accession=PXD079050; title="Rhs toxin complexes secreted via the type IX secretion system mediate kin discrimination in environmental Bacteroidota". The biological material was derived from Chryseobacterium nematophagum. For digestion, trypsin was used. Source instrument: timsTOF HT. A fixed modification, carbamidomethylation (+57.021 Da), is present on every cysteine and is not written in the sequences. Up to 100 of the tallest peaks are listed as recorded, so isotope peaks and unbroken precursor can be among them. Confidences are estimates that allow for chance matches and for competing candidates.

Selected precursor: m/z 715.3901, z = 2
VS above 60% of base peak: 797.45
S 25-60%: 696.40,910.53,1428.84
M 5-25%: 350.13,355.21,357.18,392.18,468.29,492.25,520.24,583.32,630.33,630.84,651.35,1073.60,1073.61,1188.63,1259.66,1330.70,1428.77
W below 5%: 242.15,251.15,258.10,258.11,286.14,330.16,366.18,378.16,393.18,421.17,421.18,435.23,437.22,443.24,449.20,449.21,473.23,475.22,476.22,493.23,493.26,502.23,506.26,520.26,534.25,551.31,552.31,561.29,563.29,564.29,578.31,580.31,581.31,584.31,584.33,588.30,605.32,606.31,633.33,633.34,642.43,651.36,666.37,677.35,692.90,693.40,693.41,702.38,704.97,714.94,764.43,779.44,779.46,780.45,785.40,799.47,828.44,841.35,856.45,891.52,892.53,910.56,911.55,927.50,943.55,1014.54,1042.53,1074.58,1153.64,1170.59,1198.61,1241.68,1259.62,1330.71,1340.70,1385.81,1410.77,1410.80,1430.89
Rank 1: VAADYITLDLHAK
Estimated confidence: high, 99%
Mods: none | Bonds covered: 10 of 12 | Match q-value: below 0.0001 | Source protein: Adenine deaminase (ade, A0A3M7LA50) | Protein positions: 485-497 | Organism: Chryseobacterium nematophagum | Neutral mass: 1428.766 Da | Order taken from the database: H11-K13
Ion assignments: 355.21 [y3], 468.29 [y4], 583.32 [y5], 696.40 [y6], 797.45 [y7], 910.53 [y8], 1073.60 [y9], 1188.63 [y10], 1259.66 [y11], 630.33 [y11(2+)], 1330.70 [y12], 242.15 [b3], 357.18 [b4], 520.24 [b5], 633.33 [b6], 779.44 [y7-H2O], 502.23 [b5-H2O], 492.25 [a5], 258.11 [internal AAD], 330.16 [internal TLD], 350.13 [internal ADY], 366.18 [internal DLH], 392.18 [internal DYI], 421.17 [internal AADY], 437.22 [internal DLHA], 493.23 [internal DYIT], 584.33 [y5 M+1], 630.84 [y11(2+) M+1]